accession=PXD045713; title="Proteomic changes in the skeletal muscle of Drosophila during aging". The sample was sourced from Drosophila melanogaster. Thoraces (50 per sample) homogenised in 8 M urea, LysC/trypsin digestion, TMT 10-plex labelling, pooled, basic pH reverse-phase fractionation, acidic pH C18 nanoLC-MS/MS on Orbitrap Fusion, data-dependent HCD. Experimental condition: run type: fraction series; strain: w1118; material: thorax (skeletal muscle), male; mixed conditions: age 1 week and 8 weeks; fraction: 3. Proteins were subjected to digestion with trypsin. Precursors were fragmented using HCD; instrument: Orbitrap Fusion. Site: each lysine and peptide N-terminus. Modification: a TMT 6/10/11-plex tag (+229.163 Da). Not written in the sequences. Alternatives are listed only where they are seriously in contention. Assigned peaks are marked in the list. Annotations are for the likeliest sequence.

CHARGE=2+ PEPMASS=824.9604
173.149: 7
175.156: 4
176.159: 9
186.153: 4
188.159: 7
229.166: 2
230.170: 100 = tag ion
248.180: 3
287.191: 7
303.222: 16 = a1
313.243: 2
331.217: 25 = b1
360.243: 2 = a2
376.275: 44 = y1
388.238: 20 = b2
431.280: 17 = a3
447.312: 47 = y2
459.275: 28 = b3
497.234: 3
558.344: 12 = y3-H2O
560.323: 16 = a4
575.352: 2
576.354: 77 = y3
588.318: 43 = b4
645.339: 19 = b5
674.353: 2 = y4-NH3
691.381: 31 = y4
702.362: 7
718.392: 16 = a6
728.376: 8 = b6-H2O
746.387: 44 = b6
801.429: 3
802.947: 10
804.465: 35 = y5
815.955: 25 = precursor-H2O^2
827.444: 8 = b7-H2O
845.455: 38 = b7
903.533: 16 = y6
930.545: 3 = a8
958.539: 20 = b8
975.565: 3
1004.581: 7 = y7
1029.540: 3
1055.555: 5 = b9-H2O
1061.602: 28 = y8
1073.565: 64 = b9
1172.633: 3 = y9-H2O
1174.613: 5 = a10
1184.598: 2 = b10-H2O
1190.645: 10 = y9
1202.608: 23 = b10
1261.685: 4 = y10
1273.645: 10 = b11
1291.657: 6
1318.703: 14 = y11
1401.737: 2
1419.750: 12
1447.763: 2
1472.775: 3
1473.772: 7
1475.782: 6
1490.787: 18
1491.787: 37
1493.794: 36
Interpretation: TGAEGTVLDEAK (99%)
PTMs: only the fixed ones
Elemental formula: C65[13C]8H123N15[15N]2O25
Monoisotopic mass: 1647.9085 Da
Mass error: -1.4 ppm
Measured neutral mass: 1647.906 Da